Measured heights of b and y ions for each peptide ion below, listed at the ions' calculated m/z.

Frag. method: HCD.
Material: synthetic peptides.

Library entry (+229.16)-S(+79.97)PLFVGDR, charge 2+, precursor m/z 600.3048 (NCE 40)
175.119 100 y1
290.146 1 y2
347.167 10 y3
397.169 40 b1
446.236 14 y4
593.304 16 y5
607.305 9 b3
706.388 12 y6
754.374 6 b4
803.441 60 y7

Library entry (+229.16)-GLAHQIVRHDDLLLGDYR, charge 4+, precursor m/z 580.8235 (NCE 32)
175.119 7 y1
304.690 12 b4(2+)
312.161 6 y5(2+)
338.182 100 y2
368.719 27 b5(2+)
400.276 6 b2
425.261 5 b6(2+)
452.928 7 b10(3+)
453.209 3 y3
471.313 35 b3
474.795 1 b7(2+)
491.270 99 b11(3+)
510.231 45 y4
528.965 46 b12(3+)
552.846 5 b8(2+)
566.660 18 b13(3+)
604.354 5 b14(3+)
608.372 19 b4
617.327 2 y15(3+)
621.375 5 b9(2+)
623.315 57 y5
661.704 13 b16(3+)
678.889 5 b10(2+)
686.852 4 y11(2+)
716.058 2 b17(3+)
736.399 89 y6
792.928 88 y13(2+)
849.483 49 y7
856.958 22 y14(2+)
964.510 5 y8
1216.596 1 y10

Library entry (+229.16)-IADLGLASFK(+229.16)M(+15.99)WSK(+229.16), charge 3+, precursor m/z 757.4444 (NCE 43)
343.254 58 b1
376.276 33 y1
414.291 25 b2
463.308 37 y2
529.318 100 b3
642.402 14 b4
649.387 20 y3
699.424 30 b5
737.955 12 b10(2+)
812.508 18 b6
871.507 1 y11(2+)
883.545 13 b7
904.513 1 b12(2+)
970.577 8 b8
1117.646 2 b9

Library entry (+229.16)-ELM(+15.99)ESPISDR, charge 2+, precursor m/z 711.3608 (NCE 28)
175.119 100 y1
290.146 5 y2
359.213 49 b1
377.178 4 y3
472.297 30 b2
587.315 18 y5
619.332 6 b3
674.347 36 y6
748.375 6 b4
803.389 14 y7
835.407 14 b5
1045.544 5 b7
1063.509 5 y9
1247.603 8 b9

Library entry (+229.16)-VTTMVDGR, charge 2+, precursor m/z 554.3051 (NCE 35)
175.119 25 y1
232.140 100 y2
329.239 14 b1
347.167 2 y3
430.286 8 b2
446.236 2 y4
531.334 18 b3
577.276 2 y5
662.374 21 b4
678.324 3 y6
761.443 5 b5
779.372 11 y7
876.470 29 b6
933.491 5 b7

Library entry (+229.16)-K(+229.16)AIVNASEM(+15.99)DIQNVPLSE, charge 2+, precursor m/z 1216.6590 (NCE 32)
148.060 3 y1
235.092 24 y2
348.177 7 y3
445.229 100 y4
544.298 9 y5
587.428 20 b1
658.465 15 b2
709.908 6 b9(2+)
767.421 57 b10(2+)
771.549 21 b3
823.963 26 b11(2+)
870.618 19 b4
887.992 18 b12(2+)
945.014 25 b13(2+)
984.661 14 b5
994.548 10 b14(2+)
1055.698 13 b6
1271.772 8 b8
1533.835 5 b10
1646.919 3 b11

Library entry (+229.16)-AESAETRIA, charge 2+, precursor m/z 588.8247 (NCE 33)
203.139 4 y2
301.207 7 b1
359.240 1 y3
430.250 10 b2
460.288 52 y4
487.759 42 b7(2+)
517.282 4 b3
544.301 14 b8(2+)
588.319 100 b4
660.367 2 y6
717.362 59 b5
747.400 10 y7
818.409 2 b6
876.442 6 y8

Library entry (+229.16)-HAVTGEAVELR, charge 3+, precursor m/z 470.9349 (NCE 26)
175.119 9 y1
184.118 4 b1(2+)
219.637 27 b2(2+)
258.661 7 y4(2+)
269.171 41 b3(2+)
288.203 34 y2
294.179 4 y5(2+)
319.695 36 b4(2+)
348.206 35 b5(2+)
358.701 1 y6(2+)
367.229 32 b1
387.211 2 y7(2+)
412.727 55 b6(2+)
417.246 49 y3
437.735 12 y8(2+)
438.266 100 b2
448.245 34 b7(2+)
497.780 2 b8(2+)
516.314 61 y4
537.335 79 b3
562.301 2 b9(2+)
587.351 83 y5
638.382 18 b4
695.404 12 b5
716.394 29 y6
773.415 74 y7
824.446 10 b6
874.463 65 y8
895.484 7 b7
973.531 2 y9

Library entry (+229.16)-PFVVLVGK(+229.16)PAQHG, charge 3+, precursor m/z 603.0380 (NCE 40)
213.098 83 y2
474.291 52 b2
509.247 30 y5
573.360 100 b3
649.934 69 b8(2+)
672.428 93 b4
733.979 20 b10(2+)
785.512 51 b5
798.008 11 b11(2+)
884.581 19 b6
923.526 13 y7
941.602 7 b7

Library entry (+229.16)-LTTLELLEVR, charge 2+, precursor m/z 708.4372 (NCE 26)
175.119 27 y1
274.187 100 y2
343.254 31 b1
403.230 2 y3
444.302 10 b2
545.350 5 b3
629.398 21 y5
658.434 9 b4
758.441 7 y6
787.476 32 b5
871.525 4 y7
900.560 20 b6
972.572 10 y8
1013.644 16 b7
1073.620 31 y9
1142.687 81 b8
1241.755 12 b9

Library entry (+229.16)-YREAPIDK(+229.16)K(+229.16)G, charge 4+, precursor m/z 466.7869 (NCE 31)
275.171 24 b2(2+)
339.692 30 b3(2+)
372.578 28 y6(3+)
375.211 20 b4(2+)
393.234 7 b1
395.781 48 y3(2+)
423.737 2 b5(2+)
433.297 5 y2
453.295 41 y4(2+)
477.950 2 b8(3+)
480.279 2 b6(2+)
509.837 23 y5(2+)
537.793 38 b7(2+)
558.363 100 y6(2+)
593.882 23 y7(2+)
658.403 9 y8(2+)

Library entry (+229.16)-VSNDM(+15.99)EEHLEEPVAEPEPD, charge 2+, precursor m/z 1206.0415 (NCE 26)
231.098 46 y2
329.239 4 b1
457.193 41 y4
586.235 7 y5
645.341 9 b4
650.806 2 b9(2+)
657.273 4 y6
715.327 7 b10(2+)
779.848 33 b11(2+)
828.375 7 b12(2+)
853.394 28 y8
877.909 26 b13(2+)
913.427 26 b14(2+)
921.419 2 b6
977.949 100 b15(2+)
982.436 4 y9
1026.475 7 b16(2+)
1050.461 4 b7
1090.996 50 b17(2+)
1111.479 2 y10
1139.523 2 b18(2+)
1187.520 7 b8
1300.604 7 b9
1429.647 9 b10
1558.689 15 b11
1754.810 2 b13
1825.848 2 b14
1954.890 4 b15

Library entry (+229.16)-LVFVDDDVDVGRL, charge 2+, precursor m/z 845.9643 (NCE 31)
288.203 1 y2
343.254 47 b1
345.224 5 y3
442.323 38 b2
444.293 100 y4
559.320 5 y5
589.391 23 b3
658.388 40 y6
688.460 14 b4
773.415 28 y7
780.417 17 b12(2+)
803.486 27 b5
888.442 27 y8
918.513 21 b6
1003.469 10 y9
1033.540 32 b7
1102.537 8 y10
1132.609 5 b8
1247.636 43 b9
1249.606 21 y11
1346.704 3 b10
1348.674 22 y12
1403.726 1 b11

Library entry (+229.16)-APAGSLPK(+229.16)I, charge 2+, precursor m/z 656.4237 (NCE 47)
301.207 100 b1
469.297 9 b3
489.360 12 y2
526.319 14 b4
586.413 91 y3
613.351 34 b5
699.497 6 y4
726.435 8 b6
786.529 2 y5
843.550 4 y6
914.587 3 y7
1011.640 6 y8